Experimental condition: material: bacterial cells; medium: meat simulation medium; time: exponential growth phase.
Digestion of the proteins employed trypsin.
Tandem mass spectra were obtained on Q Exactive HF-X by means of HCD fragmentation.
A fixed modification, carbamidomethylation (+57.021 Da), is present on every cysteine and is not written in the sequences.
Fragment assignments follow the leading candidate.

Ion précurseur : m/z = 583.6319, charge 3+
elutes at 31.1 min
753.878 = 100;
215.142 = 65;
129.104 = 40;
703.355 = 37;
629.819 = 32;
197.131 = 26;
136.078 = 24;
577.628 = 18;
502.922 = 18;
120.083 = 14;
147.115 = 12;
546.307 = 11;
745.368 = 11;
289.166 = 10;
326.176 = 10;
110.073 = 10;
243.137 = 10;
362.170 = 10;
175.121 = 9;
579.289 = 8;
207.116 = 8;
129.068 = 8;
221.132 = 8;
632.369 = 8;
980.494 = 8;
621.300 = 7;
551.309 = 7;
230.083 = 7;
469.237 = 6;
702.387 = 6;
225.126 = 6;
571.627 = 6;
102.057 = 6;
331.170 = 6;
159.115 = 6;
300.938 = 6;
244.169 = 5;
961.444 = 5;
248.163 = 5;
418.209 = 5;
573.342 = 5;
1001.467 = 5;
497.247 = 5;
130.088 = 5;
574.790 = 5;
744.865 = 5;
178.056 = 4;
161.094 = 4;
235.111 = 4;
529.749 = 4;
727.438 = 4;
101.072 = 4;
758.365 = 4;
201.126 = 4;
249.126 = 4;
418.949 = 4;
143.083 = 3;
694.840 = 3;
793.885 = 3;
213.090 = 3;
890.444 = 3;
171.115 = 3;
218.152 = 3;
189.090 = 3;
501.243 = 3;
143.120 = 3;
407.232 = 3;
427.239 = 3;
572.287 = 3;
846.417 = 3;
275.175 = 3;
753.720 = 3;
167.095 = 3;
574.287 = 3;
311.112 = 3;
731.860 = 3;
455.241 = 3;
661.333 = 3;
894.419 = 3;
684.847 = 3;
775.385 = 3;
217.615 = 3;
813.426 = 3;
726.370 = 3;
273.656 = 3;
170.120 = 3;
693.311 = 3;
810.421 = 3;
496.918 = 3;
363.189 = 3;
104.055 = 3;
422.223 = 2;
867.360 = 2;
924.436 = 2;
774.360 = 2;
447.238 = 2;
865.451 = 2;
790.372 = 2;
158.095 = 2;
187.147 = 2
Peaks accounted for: 175.12 y1, 289.17 y2, 418.21 y3, 546.31 y4, 273.66 y4++, 661.33 y5, 331.17 y5++, 790.37 y6, 1001.47 y8, 501.24 y8++, 579.29 y9++, 629.82 y10++, 703.36 y11++, 469.24 y11+++, 753.88 y12++, 502.92 y12+++, 810.42 y13++, 243.14 b2, 158.10 y1-NH3, 621.30 y10-NH3++, 694.84 y11-NH3++, 744.87 y12-H2O++, 745.37 y12-NH3++, 225.13 b2-H2O, 326.18 b3-H2O, 102.06 a1, 215.14 a2, 577.63 p-H2O+++, 221.13 internal TF-CO, 249.13 internal TF, 120.08 F immonium
Leading candidate: EITFTRPNEDKENR (prob. 0.99)
Modified residues: none
Chemical formula: C73H117N23O27
Calculated monoisotopic mass: 1747.8489 Da
Error: +14.2 ppm
Share of listed intensity explained: 54%
Taxon: Carnobacterium divergens
Observed mass: 1747.874 Da
Residues the ladder does not order: P7-N8